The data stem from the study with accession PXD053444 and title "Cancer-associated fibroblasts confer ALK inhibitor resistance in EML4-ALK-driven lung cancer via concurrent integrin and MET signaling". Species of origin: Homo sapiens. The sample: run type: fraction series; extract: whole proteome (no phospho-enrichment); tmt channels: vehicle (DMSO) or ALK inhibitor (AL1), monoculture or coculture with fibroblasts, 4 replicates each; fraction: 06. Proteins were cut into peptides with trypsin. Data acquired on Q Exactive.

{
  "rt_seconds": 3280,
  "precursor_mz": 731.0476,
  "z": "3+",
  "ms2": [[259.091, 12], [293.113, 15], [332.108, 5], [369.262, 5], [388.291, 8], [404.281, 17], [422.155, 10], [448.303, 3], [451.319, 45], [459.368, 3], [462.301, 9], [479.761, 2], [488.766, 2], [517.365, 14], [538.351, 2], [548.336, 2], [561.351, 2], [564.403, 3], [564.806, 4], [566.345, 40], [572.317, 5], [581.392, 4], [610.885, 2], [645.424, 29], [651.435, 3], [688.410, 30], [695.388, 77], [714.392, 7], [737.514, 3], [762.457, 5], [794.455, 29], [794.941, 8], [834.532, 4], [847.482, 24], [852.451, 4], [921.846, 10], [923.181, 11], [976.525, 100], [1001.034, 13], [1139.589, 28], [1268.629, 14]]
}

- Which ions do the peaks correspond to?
  - 976.525: b6
- 695.388: y3
- 451.319: y1
- 566.345: y2
- 645.424: b3
- 794.455: y4
- 1139.589: b7
- 847.482: b5
- 404.281: b1
- 293.113: internal EY
- 517.365: b2
- 1268.629: b8
- 259.091: internal EE
- 422.155: internal EYE
- 332.108: internal SDE
- 548.336: y2-H2O

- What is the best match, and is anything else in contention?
  (+304.21)-VLQSDEYEEVEDK(+304.21) - 0.99

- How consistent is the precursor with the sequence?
  The calculated m/z equals 731.0469; accordingly, the error equals +0.9 ppm.

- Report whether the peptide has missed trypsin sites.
  There are none.

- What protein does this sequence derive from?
  Importin-8 (IPO8, O15397), residues 592 to 604.

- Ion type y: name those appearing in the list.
  y1, y2, y3 and y4.